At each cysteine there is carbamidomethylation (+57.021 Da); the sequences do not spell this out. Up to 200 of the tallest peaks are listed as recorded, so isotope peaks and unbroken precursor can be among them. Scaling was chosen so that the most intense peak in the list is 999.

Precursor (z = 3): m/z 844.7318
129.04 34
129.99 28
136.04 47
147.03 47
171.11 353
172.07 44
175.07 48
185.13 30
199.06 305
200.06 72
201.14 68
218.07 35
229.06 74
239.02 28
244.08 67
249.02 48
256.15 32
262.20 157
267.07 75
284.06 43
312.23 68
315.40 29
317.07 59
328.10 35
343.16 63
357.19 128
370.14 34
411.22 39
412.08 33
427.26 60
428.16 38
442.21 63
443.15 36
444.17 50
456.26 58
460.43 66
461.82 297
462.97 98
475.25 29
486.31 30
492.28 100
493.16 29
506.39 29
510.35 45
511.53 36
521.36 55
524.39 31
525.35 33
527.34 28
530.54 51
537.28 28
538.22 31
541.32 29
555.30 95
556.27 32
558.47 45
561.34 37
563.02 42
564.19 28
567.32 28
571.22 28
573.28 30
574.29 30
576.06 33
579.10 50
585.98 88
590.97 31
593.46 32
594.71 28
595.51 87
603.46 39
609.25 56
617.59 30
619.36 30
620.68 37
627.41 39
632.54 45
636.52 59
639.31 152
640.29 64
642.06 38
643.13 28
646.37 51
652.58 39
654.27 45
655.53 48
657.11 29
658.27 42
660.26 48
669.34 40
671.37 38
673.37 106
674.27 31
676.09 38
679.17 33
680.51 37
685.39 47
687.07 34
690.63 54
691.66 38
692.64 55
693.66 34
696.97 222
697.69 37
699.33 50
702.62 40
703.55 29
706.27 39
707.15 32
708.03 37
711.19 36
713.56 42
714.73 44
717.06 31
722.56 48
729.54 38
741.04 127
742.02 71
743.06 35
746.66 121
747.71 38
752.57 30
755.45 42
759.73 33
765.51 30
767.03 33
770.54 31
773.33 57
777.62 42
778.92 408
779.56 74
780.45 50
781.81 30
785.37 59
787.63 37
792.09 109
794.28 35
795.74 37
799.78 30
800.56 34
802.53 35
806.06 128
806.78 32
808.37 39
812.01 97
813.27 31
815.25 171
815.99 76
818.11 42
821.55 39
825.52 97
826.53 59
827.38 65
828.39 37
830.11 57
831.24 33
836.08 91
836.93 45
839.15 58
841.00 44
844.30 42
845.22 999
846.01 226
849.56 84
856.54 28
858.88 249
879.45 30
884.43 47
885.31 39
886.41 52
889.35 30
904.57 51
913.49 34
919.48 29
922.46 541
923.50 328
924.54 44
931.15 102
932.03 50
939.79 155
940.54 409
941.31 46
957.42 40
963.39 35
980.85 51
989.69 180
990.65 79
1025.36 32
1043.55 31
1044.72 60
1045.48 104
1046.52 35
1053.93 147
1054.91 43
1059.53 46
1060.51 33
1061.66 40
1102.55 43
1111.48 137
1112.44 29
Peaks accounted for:
- 922.46: y7+
- 778.92: y19+++
- 171.11: a2+
- 923.50: y7+ isotope
- 199.06: b2+
- 461.82: y7++
- 989.69: y16++
- 815.25: y13++
- 262.20: y2+
- 639.31: y5+
- 806.06: b14++ or y13-H2O++
- 746.66: y12++
- 492.28: y4+
- 825.52: y6+
- 555.30: b5+
- 312.23: b3+
- 640.29: y5+ isotope
- 427.26: b4+
- 826.53: y6+ isotope
- 904.57: b8+
- 175.07: y1+
- 136.04: Y immonium
- 1059.53: y8+
- 1060.51: y8+ isotope
- 556.27: b5+ isotope
- 493.16: y4+ isotope
Assignment: VVIDQVYSHTSDEHPWFTESR
Certainty: 0.99
Elemental formula: C113H162N30O37
Precursor mass error: +0.7 ppm
Explained intensity: 28%
Cleavages seen: 13 of 20
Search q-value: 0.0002
Residues the ladder does not order: V6-S8, T10-E13, T18-E19

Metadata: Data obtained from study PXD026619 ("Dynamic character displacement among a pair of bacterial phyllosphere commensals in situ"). Organisms in this study: Rhizobium sp. Leaf68 and Sphingomonas sp. Leaf257. Proteolysis was carried out with trypsin. The measurements used Orbitrap Fusion as the mass spectrometer and HCD for fragmentation. MS2 resolution: low (0.5 m/z tolerance).